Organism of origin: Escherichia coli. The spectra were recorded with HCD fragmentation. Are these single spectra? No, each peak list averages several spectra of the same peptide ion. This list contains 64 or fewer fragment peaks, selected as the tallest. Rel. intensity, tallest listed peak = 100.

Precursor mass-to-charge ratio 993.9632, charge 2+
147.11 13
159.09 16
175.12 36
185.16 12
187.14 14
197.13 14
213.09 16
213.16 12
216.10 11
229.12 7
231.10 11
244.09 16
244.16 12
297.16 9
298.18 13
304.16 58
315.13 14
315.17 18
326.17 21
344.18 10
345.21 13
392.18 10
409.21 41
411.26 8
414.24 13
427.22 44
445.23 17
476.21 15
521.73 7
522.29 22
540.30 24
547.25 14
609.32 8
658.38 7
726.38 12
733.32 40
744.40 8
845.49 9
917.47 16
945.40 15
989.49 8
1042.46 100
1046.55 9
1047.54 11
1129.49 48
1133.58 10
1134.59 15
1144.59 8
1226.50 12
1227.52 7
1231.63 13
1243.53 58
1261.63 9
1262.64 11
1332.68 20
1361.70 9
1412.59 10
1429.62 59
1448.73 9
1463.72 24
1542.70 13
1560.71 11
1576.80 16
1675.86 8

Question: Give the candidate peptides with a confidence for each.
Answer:
* ETLTLWNSPPDWAGDER - firm, 99%

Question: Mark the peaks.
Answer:
175.12 y1
304.16 y2
476.21 y4
547.25 y5
733.32 y6
945.40 y8
1042.46 y9
521.73 y9++
1129.49 y10
1243.53 y11
1429.62 y12
1542.70 y13
231.10 b2
344.18 b3
445.23 b4
744.40 b6
1226.50 y11-NH3
1412.59 y12-NH3
213.09 b2-H2O
326.17 b3-H2O
427.22 b4-H2O
540.30 b5-H2O
726.38 b6-H2O
244.09 internal AGD
159.09 imm. W
1227.52 y11-NH3 iso1

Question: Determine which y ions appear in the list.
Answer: y1, y2, y4, y5, y6, y8, y9, y10, y11, y12 and y13.

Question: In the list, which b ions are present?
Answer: b2, b3, b4 and b6.